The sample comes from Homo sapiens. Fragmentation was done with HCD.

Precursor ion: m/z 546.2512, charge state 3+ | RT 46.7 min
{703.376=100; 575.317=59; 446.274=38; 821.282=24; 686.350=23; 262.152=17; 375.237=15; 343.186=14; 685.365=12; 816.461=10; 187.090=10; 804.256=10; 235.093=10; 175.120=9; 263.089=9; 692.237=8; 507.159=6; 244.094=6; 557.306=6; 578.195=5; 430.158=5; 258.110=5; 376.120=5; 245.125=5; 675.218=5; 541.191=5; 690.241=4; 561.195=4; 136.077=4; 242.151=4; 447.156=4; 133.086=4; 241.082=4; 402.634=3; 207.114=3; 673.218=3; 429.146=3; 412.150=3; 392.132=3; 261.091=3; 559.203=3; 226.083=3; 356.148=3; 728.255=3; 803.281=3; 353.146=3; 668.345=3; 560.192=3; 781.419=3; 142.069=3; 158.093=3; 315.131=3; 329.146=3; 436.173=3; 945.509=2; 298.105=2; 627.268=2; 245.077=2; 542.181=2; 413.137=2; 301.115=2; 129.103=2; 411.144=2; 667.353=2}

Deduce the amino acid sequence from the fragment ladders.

The precursor ion (m/z 546.2512, charge 3+) has a neutral mass of 1635.732 Da.

y ladder as read from the C-terminus, with water plus a proton (19.018) as the base:
y1 175.120: +156.102 = R
y2 262.152: +87.032 = S
y3 375.237: +113.085 = L/I
y4 446.274: +71.037 = A
y5 575.317: +129.043 = E
y6 703.376: +128.059 = Q
y7 816.461: +113.085 = L/I
y8 945.509: +129.048 = E
Subtract the last y ion from the whole peptide (MH+): 691.23 = a gap of unknown composition

The b ions, taken from the N-terminus, build up from a proton (1.007):
b2 263.089: +262.082 = a gap (could be D + F, or D + M(+15.99), or M + M, in either order)
b3 392.132: +129.043 = E
b4 507.159: +115.027 = D
b5 578.195: +71.036 = A
b6 692.237: +114.042 = N
b7 821.282: +129.045 = E

Combined: <gap 262.082>EDANELQEALSR. These steps give only the mass of each gap. Each L may be isoleucine.

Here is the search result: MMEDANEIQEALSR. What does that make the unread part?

- MM: calculated 262.081, observed 262.082
Whole peptide: calculated 1635.723 Da, measured 1635.732.

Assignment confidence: very high
Fragment assignments: 703.38 y6 | 575.32 y5 | 446.27 y4 | 821.28 b7 | 686.35 y6-NH3 | 262.15 y2 | 375.24 y3 | 343.19 y6-H2O²⁺ | 685.37 y6-H2O | 816.46 y7 | 804.26 b7-NH3 | 235.09 a2 | 175.12 y1 | 263.09 b2 | 692.24 b6 | 507.16 b4 | 244.09 internal-NE | 557.31 y5-H2O | 578.20 b5 | 430.16 internal-EDAN | 258.11 internal-QE | 376.12 internal-MED | 245.13 y2-NH3 | 675.22 b6-NH3 | 242.15 internal-IQ | 447.16 internal-MEDA | 392.13 b3 | 261.09 internal-ME | 226.08 internal-NE-H2O | 560.19 b5-H2O | 158.09 y1-NH3 | 315.13 internal-ANE | 329.15 internal-QEA | 945.51 y8 | 245.08 b2-H2O | 301.12 internal-DAN